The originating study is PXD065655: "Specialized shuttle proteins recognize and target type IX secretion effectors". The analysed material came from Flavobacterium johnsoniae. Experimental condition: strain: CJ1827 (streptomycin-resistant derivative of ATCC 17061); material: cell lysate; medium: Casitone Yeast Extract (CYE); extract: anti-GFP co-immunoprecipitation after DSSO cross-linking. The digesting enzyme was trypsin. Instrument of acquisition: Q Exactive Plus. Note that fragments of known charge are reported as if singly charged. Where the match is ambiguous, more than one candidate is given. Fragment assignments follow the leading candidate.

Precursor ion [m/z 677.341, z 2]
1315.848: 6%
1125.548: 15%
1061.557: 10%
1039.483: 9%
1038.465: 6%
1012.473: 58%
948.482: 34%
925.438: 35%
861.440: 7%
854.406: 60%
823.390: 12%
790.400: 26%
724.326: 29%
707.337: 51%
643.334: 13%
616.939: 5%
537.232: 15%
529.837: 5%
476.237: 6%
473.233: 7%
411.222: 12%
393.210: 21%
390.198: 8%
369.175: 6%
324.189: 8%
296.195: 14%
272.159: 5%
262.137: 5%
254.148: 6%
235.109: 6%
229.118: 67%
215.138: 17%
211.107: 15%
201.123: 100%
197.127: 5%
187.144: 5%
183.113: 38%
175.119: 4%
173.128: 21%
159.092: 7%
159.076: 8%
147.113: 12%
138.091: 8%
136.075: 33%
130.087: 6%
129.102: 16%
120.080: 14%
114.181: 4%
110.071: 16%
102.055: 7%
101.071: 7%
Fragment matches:
201.123  a2
229.118  b2
854.406  y7
1012.473  y9
707.337  y6
925.438  y8
948.482  y9-CH4SO
129.102  y1-H2O
1125.548  y10
537.232  y4
211.107  b2-H2O
120.080  immonium F
643.334  y6-CH4SO
411.222  b4-H2O
147.113  y1
1061.557  y10-CH4SO
159.076  int. SA
324.189  b3-H2O
390.198  y3
102.055  a1
861.440  y8-CH4SO
473.233  y4-CH4SO
130.087  y1-NH3
254.148  int. ISA-H2O
272.159  int. ISA
Likeliest peptide: EVISAFGLM[+15.9949]NEK 0.99
Mods: oxidation on M9; Formula: C59H96N14O20S; Monoisotopic mass: 1352.6646 Da; Backbone bonds with an ion: 8 of 11; Measured neutral mass: 1352.667 Da; Order not fixed by the main ion series: E1-V2, G7-L8, N10-E11